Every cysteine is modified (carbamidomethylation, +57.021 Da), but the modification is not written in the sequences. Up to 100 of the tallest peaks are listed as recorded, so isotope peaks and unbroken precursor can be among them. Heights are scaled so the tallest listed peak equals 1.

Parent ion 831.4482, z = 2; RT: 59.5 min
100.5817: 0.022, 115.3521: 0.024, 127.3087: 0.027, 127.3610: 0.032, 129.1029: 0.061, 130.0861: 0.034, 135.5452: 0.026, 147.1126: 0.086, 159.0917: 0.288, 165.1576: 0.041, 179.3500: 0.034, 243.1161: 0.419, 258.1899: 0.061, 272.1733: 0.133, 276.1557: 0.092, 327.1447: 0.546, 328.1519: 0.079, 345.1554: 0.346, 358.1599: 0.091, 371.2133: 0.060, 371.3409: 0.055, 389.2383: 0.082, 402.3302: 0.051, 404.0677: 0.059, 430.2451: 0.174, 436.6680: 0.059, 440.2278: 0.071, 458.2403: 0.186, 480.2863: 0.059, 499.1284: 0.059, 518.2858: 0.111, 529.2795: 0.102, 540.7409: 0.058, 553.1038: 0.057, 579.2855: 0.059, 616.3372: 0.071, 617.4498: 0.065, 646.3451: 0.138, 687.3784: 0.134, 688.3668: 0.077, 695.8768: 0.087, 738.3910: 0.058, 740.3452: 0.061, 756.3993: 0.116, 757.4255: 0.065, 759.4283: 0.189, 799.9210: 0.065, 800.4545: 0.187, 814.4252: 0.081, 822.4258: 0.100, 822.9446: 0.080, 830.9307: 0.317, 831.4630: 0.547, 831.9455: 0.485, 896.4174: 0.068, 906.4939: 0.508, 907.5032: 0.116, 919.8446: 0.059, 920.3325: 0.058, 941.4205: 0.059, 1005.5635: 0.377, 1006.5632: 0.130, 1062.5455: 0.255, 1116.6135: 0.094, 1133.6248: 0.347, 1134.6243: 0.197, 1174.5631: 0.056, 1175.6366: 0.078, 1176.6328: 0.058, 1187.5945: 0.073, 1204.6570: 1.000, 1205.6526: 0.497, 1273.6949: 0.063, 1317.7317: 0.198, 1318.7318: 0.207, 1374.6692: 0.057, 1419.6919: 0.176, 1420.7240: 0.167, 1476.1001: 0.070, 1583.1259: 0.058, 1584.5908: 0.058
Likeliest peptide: ASWIAQVFLQELEK
Estimated probability: 99%
Modified residues: none
Molecular formula: C78H120N18O22
Calculated monoisotopic mass: 1660.8825 Da
Error: -0.4 ppm
Bond coverage: 11 of 13
Measured neutral mass: 1660.882 Da
Residues whose order the peaks leave open: A1-W3
Ions assigned:
129.1029 y1-18
130.0861 y1-17
147.1126 y1
159.0917 imm. W
276.1557 y2
327.1447 b3-18
345.1554 b3
389.2383 y3
430.2451 a4
440.2278 b4-18
458.2403 b4
518.2858 y4
529.2795 b5
646.3451 y5
738.3910 b7-18
756.3993 b7
759.4283 y6
822.9446 p-17^2
906.4939 y7
907.5032 y7 13C
1005.5635 y8
1006.5632 y8 13C
1116.6135 y9-17
1133.6248 y9
1134.6243 y9 13C
1204.6570 y10
1205.6526 y10 13C
1317.7317 y11
1318.7318 y11 13C

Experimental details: The sample: run type: standard. Fragmentation | HCD. The peptides are synthetic standards.